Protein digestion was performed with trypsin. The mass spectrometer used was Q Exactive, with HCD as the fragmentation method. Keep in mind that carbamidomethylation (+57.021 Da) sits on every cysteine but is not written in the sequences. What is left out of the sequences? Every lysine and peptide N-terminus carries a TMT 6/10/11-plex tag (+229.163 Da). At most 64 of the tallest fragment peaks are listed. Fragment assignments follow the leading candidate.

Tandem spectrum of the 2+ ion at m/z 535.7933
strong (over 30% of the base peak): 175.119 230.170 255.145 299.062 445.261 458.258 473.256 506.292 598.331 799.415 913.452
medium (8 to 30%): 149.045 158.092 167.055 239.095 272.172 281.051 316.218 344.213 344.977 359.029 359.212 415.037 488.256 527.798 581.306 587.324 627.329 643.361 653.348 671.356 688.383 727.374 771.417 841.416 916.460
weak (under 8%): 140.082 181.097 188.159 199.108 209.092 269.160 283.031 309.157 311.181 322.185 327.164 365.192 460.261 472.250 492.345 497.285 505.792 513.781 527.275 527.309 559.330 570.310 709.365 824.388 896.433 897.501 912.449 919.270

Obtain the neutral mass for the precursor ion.
Taking the proton mass 1.00728 off the m/z and then multiplying by 2 gives 1069.572 Da.

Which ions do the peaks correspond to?
175.119 (y1 +R) | 272.172 (y2 +P) | 598.331 (y5 +PTQ) | 727.374 (y6 +E) | 344.213 (b1 +N) | 473.256 (b2 +E) | 570.310 (b3 +P) | 671.356 (b4 +T) | 799.415 (b5 +Q) | 158.092 (y1-NH3) | 255.145 (y2-NH3) | 581.306 (y5-NH3) | 709.365 (y6-H2O) | 653.348 (b4-H2O) | 316.218 (a1) | 445.261 (a2) | 643.361 (a4) | 771.417 (a5) | 527.275 (prec-NH3²⁺) | 181.097 (PT-H2O internal) | 199.108 (PT internal) | 309.157 (PTQ-H2O internal) | 327.164 (PTQ internal) | 230.170 (cleaved tag)

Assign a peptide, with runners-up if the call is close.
{"NEPTQPR": 0.98}

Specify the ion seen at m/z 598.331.
The signal at m/z 598.331 is annotated y5: the last 5 residues (PTQPR), charge 1+.